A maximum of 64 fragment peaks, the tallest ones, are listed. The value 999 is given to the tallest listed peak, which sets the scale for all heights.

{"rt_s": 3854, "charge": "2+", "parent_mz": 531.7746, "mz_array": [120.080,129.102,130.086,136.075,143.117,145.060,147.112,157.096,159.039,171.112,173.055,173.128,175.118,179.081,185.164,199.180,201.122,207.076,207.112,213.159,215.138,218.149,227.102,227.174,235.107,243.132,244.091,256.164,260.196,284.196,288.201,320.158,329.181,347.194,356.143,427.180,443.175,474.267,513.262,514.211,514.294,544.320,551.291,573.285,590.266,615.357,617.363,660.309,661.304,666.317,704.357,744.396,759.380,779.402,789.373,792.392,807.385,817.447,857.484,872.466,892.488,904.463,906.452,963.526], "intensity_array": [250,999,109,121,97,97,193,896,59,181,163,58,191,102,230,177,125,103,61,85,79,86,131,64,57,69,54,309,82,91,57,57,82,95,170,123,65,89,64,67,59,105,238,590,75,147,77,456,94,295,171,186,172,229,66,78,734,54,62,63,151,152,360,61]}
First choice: [Carbamyl]-IVFSPEEAK [0.99]
Mods: carbamylation on the N-terminus; Mass error: -4.4 ppm; Share of listed intensity explained: 51%; Protein: Succinate--CoA ligase [ADP-forming] subunit beta, mitochondrial (SUCLA2, Q9P2R7); Protein positions: 121-129; Organism: Homo sapiens; Residues the ladder does not order: F3-S4, P5-E6
Marked peaks: y1 147.112 | y2 218.149 | y3 347.194 | y5 573.285 | y7 807.385 | y8 906.452 | b1 157.096 | b2 256.164 | y1-17 130.086 | y2-17 201.122 | y3-18 329.181 | y7-18 789.373 | a1 129.102 | int(FS-28) 207.112 | int(PE) 227.102 | int(FS) 235.107 | int(PEE) 356.143 | int(PEEA) 427.180 | int(SPEE) 443.175 | imm. F 120.080

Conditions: The analysed material came from Homo sapiens. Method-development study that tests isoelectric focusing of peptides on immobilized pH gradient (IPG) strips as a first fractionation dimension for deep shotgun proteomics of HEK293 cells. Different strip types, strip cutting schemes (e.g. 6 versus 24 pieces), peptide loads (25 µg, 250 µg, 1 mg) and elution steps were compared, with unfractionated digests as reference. Conditions of this sample: run type: fraction series; strain: HEK293; material: cells; dose: 1 mg peptide; fraction: 01. Cleaved with trypsin. Which fragmentation method? HCD.